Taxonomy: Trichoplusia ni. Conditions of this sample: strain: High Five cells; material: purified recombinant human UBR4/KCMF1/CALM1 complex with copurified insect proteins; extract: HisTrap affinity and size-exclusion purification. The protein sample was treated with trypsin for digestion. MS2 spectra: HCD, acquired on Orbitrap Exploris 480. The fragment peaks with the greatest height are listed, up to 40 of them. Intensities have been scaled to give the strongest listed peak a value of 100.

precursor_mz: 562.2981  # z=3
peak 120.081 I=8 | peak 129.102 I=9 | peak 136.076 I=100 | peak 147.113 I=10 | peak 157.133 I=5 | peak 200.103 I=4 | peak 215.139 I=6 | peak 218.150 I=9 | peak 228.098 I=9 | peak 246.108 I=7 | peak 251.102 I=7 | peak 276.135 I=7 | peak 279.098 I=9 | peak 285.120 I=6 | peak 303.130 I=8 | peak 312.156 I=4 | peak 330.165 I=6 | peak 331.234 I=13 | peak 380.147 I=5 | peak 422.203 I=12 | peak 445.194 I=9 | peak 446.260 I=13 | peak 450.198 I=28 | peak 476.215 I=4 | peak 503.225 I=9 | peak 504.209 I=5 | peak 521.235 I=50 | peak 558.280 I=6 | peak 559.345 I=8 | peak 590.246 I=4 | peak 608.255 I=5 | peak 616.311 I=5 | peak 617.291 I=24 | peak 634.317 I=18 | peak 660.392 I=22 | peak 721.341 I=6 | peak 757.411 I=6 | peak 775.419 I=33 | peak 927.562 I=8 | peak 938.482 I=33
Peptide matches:
1. (+57.02)-STGFALIYDTLDLAK (prob. 70%)
Ions assigned: 136.076 = Y immonium | 521.235 = b5 | 938.482 = y8 | 775.419 = y7 | 450.198 = b4 | 660.392 = y6 | 634.317 = b6 | 446.260 = y4 | 331.234 = y3 | 422.203 = a4 | 147.113 = y1 | 218.150 = y2 | 228.098 = b2-H2O | 445.194 = internal DTLD | 503.225 = b5-H2O | 279.098 = internal YD | 129.102 = y1-H2O | 303.130 = b3 | 559.345 = y5 | 120.081 = F immonium | 276.135 = internal GFA | 246.108 = b2 | 251.102 = internal YD-CO | 330.165 = internal DTL | 215.139 = internal TL | 757.411 = y7-H2O | 285.120 = b3-H2O | 616.311 = b6-H2O | 380.147 = internal YDT | 312.156 = internal DTL-H2O